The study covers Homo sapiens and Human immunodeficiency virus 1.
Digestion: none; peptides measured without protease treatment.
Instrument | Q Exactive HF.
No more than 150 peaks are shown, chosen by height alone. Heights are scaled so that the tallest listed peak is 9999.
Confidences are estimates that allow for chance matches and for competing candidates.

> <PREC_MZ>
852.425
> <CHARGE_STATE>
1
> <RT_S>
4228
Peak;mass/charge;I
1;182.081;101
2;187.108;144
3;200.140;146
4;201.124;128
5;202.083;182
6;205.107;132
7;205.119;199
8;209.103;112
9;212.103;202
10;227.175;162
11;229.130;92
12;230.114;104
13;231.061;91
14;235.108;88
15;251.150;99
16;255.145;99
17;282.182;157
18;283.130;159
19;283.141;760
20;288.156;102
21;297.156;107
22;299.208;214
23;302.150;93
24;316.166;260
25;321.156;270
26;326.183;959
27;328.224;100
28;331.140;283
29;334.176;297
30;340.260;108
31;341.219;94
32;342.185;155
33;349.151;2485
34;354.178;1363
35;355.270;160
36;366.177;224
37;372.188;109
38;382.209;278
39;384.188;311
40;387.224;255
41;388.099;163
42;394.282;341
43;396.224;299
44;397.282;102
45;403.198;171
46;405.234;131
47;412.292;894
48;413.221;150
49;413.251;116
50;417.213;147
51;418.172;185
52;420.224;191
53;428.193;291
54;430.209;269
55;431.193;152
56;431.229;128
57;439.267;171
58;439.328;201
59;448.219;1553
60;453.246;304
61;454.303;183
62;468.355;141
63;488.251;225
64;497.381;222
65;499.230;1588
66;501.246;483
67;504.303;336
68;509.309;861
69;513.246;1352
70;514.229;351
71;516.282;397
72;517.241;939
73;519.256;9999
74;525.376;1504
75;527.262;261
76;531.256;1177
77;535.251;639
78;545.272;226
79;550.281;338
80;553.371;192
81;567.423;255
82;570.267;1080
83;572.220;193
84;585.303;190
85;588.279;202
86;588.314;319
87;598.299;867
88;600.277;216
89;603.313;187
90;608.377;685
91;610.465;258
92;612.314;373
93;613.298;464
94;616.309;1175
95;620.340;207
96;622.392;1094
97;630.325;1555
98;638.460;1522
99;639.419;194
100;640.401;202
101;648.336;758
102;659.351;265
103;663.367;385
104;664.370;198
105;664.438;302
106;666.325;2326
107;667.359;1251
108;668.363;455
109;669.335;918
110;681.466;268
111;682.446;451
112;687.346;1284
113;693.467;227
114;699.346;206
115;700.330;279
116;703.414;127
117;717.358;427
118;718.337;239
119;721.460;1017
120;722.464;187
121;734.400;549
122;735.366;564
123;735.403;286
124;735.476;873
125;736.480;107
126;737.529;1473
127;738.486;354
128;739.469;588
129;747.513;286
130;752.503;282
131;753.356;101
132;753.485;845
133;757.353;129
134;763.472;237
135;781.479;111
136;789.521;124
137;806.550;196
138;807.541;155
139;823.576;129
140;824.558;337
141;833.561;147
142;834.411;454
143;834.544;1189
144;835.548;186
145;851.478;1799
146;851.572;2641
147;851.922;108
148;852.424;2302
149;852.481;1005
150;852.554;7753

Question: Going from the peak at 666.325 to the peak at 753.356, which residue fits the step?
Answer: Difference 87.031, in line with serine (S) (residue mass 87.032).

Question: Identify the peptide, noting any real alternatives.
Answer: VSFPGGAAF [high, 99%]

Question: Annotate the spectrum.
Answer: 187.11 -> b2, 212.10 -> internal-PGG, 283.14 -> internal-PGGA, 302.15 -> internal-FPG, 334.18 -> b3, 354.18 -> internal-PGGAA, 413.22 -> b4-H2O, 431.23 -> b4, 488.25 -> b5, 519.26 -> y6, 527.26 -> b6-H2O, 545.27 -> b6, 588.31 -> a7, 598.30 -> b7-H2O, 616.31 -> b7, 659.35 -> a8, 666.33 -> y7, 669.34 -> b8-H2O, 687.35 -> b8, 753.36 -> y8, 834.41 -> precursor-H2O, 852.42 -> precursor

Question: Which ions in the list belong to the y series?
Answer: y6, y7 and y8.

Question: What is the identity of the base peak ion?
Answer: Identity of m/z 519.256: y6 - the last 6 residues (PGGAAF), charge 1+.

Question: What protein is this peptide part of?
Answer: RNA-binding protein MEX3D (MEX3D, Q86XN8, Homo sapiens), residues 550 to 558.

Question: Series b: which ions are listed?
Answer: b2, b3, b4, b5, b6, b7 and b8.